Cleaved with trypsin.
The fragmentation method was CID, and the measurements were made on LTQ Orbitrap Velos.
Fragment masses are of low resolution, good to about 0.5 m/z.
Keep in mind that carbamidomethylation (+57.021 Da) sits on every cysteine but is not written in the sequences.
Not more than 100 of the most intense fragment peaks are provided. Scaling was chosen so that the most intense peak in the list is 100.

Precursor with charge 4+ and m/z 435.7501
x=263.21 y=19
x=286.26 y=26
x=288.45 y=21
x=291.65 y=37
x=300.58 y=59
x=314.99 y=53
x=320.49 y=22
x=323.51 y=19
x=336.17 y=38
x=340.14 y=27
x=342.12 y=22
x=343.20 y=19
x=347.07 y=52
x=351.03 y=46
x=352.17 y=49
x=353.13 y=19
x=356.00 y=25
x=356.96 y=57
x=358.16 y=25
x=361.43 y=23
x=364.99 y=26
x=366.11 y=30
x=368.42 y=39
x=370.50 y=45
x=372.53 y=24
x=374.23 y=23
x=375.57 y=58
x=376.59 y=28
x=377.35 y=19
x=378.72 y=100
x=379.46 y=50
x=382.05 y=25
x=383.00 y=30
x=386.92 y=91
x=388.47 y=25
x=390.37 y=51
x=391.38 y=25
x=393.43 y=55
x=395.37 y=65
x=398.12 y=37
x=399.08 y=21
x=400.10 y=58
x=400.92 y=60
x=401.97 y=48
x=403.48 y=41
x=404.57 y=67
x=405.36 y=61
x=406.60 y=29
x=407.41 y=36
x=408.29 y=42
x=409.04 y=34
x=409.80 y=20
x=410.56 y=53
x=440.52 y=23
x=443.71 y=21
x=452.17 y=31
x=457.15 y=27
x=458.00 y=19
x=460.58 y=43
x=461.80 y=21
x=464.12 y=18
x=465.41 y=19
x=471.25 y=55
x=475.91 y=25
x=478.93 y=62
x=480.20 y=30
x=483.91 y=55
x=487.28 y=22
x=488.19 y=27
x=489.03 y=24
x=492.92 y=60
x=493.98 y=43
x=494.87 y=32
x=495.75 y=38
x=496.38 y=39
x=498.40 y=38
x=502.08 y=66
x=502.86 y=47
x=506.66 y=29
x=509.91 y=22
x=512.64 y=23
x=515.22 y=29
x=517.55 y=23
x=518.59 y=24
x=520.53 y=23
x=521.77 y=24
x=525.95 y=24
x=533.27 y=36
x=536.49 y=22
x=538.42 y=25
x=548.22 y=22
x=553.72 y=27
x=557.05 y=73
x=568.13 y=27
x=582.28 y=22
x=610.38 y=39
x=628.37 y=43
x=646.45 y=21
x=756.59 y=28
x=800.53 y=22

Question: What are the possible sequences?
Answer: MCSQVLKHQLLRVK (85%)

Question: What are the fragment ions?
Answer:
515.22	y4
628.37	y5